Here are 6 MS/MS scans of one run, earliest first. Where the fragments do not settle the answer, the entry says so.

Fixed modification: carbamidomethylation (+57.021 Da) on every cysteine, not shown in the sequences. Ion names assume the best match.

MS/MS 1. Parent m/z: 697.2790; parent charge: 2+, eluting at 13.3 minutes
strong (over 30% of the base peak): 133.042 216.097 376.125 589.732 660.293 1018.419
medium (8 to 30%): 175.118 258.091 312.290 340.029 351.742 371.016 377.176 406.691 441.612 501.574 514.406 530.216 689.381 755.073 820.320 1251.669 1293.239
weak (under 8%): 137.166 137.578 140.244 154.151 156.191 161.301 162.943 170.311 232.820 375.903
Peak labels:
- 175.118: y1 +R
- 377.176: y3 +SD
- 660.293: y6 +PAD
- 820.320: y7 +C
- 1018.419: y9 +PT
- 589.732: y10++ +C
- 216.097: b2 +TN
- 376.125: b3 +C
- 258.091: int(CP)
- 133.042: imm(C(cam))
Rank 1: TNCPTCPADSDR (very high)
Calculated monoisotopic mass: 1392.5398 Da | Species: Saccharomyces cerevisiae | Measured neutral mass: 1392.543 Da | Residues whose order the peaks leave open: T1-N2, P4-T5, P7-D9, S10-D11

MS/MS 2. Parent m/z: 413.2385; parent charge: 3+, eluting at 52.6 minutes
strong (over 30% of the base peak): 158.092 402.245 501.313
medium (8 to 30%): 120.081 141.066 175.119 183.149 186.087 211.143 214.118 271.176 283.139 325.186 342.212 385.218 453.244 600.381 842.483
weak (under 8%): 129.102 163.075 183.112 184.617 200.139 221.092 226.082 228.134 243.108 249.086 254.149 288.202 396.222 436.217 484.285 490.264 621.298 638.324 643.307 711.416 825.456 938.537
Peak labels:
- 175.119: y1 +R
- 288.202: y2 +L
- 402.245: y3 +N
- 501.313: y4 +V
- 600.381: y5 +V
- 842.483: y7 +NQ
- 186.087: b2 +NA
- 283.139: b3 +P
- 396.222: b4 +L
- 638.324: b6 +NQ
- 271.176: y2-NH3
- 385.218: y3-NH3
- 484.285: y4-NH3
- 711.416: y6-NH3
- 825.456: y7-NH3
- 938.537: y8-NH3
- 621.298: b6-NH3
- 158.092: a2
- 183.149: int(PL-CO)
- 200.139: int(LN-CO)
- 211.143: int(PL)
- 214.118: int(VN)
- 228.134: int(LN)
- 243.108: int(NQ)
- 325.186: int(PLN)
- 453.244: int(PLNQ)
Rank 1: NAPLNQVVNLR (very high)
Calculated monoisotopic mass: 1236.6939 Da | Species: Saccharomyces cerevisiae | Measured neutral mass: 1236.694 Da | Residues whose order the peaks leave open: N1-A2, N5-Q6

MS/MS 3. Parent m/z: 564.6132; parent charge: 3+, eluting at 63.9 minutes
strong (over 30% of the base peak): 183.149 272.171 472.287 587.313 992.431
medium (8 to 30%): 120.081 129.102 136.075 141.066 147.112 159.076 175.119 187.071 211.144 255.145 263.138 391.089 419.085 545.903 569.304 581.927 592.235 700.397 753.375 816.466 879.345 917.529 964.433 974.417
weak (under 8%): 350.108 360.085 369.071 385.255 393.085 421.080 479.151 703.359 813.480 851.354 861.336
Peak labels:
- 175.119: y1 +R
- 272.171: y2 +P
- 385.255: y3 +I
- 472.287: y4 +S
- 587.313: y5 +D
- 700.397: y6 +I
- 813.480: y7 +L
- 753.375: y13++
- 187.071: b2 +AD
- 879.345: b8
- 992.431: b9 +L
- 255.145: y2-NH3
- 569.304: y5-H2O
- 861.336: b8-H2O
- 974.417: b9-H2O
- 159.076: a2
- 851.354: a8
- 964.433: a9
- 183.149: int(IP-CO)
- 211.144: int(IP)
- 350.108: int(DHD(-h2o))
- 479.151: int(DHD(-h2o)E)
Rank 1: ADTIDHD(-h2o)ELIDSIPR (very low); or ADTID(-h2o)HDELIDSIPR (very low); or ADTIDHDE(-h2o)LIDSIPR (very low); or ADT(-h2o)IDHDELIDSIPR (very low)
Same sequence; the site is what is uncertain.
Species: Saccharomyces cerevisiae | Measured neutral mass: 1690.818 Da

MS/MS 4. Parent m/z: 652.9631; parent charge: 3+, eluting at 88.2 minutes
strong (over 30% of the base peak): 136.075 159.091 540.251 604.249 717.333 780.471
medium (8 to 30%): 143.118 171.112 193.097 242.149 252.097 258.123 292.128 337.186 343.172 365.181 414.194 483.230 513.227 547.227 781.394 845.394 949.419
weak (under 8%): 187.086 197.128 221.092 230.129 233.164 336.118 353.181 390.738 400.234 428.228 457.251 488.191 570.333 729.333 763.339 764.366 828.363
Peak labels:
- 343.172: y3 +AD(-h2o)R
- 547.227: y5 +GM(ox)
- 604.249: y6 +G
- 717.333: y7 +I
- 845.394: y8 +Q
- 171.112: b2 +VA
- 242.149: b3 +A
- 428.228: b4 +W
- 729.333: b6 +WD
- 949.419: b8 +YG
- 483.230: y5-CH4SO
- 540.251: y6-CH4SO
- 781.394: y8-CH4SO
- 828.363: y8-NH3
- 414.194: y8-H2O++
- 143.118: a2
- 400.234: a4
- 193.097: int(YG-CO)
- 221.092: int(YG)
- 230.129: int(AW-CO)
- 258.123: int(AW)
- 292.128: int(YQ)
- 336.118: int(DYG)
- 488.191: int(WWD)
- 136.075: imm(Y)
- 159.091: imm(W)
Rank 1: VAAWWDYGYQIGGM(ox)AD(-h2o)R (high)
Calculated monoisotopic mass: 1955.8625 Da | Species: Saccharomyces cerevisiae | Measured neutral mass: 1955.867 Da | Residues whose order the peaks leave open: V1-A2, W5-D6, Y7-G8, G13-M14, A15-R17

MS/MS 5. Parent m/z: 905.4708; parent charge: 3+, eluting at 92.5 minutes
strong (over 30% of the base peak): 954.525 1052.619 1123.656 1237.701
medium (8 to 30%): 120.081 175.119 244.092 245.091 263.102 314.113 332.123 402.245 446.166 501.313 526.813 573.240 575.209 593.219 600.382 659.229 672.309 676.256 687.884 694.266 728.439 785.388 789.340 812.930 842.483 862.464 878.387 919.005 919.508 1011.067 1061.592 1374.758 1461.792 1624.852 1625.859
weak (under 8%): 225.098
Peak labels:
- 175.119: y1 +R
- 402.245: y3 +NL
- 501.313: y4 +V
- 600.382: y5 +V
- 728.439: y6 +Q
- 842.483: y7 +N
- 1052.619: y9 +PL
- 526.813: y9++
- 1123.656: y10 +A
- 1237.701: y11 +N
- 1374.758: y12 +H
- 687.884: y12++
- 1461.792: y13 +S
- 1624.852: y14 +Y
- 812.930: y14++
- 862.464: y15++ +V
- 919.005: y16++ +I
- 954.525: y17++ +A
- 1011.067: y18++ +L
- 1061.592: y19++ +T
- 263.102: b2 +(fo)-FS
- 593.219: b5 +SNE
- 694.266: b6 +T
- 878.387: b8 +LA
- 245.091: b2-H2O
- 332.123: b3-H2O
- 446.166: b4-H2O
- 575.209: b5-H2O
- 676.256: b6-H2O
- 789.340: b7-H2O
- 225.098: int(SH)
- 244.092: int(NE)
- 120.081: imm(F)
- 919.508: y16++ isotope
- 1625.859: y14 isotope
Rank 1: (fo)-FSSNETLAIVYSHNAPLNQVVNLR (moderate); or FS(fo)SNETLAIVYSHNAPLNQVVNLR (very low)
Same sequence; the site is what is uncertain.
Species: Saccharomyces cerevisiae | Measured neutral mass: 2713.391 Da

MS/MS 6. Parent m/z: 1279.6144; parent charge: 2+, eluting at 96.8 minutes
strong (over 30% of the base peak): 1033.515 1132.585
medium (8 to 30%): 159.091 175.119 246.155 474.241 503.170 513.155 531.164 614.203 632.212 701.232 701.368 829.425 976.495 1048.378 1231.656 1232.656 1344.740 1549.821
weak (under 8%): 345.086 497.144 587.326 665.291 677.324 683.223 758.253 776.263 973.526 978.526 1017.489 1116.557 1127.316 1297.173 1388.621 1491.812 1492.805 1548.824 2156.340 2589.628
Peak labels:
- 175.119: y1 +R
- 246.155: y2 +A
- 474.241: y4 +NN
- 587.326: y5 +L
- 701.368: y6 +N
- 829.425: y7 +Q
- 976.495: y8 +F
- 1033.515: y9 +G
- 1132.585: y10 +V
- 1231.656: y11 +V
- 1344.740: y12 +L
- 1491.812: y13 +F
- 1548.824: y14 +G
- 345.086: b3-NH3
- 531.164: b4-NH3
- 632.212: b5-NH3
- 776.263: b7-NH3
- 1048.378: b10-NH3
- 159.091: imm(W)
- 1232.656: y11 isotope
- 1492.805: y13 isotope
- 1549.821: y14 isotope
Rank 1: CNSWTSGSQGFLVVGFQNLNNAR as its M+2 isotope (moderate); or CN(deam)SWTSGSQGFLVVGFQNLNNAR as its M+1 isotope (very low)
Deamidation and a 13C precursor both add about 1 Da.
Species: Saccharomyces cerevisiae | Measured neutral mass: 2557.214 Da (M+2 peak)

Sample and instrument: The origin of the sample is Saccharomyces cerevisiae. Experimental condition: strain: BY4742 derivative; material: purified oligosaccharyltransferase complex; genotype: OST3 complex only (ost6 deletion, OST3 overexpression, OST4-1D4 tag); extract: tryptic peptides, EndoH deglycosylated. The digesting enzyme was trypsin. Acquisition: HCD on Q Exactive.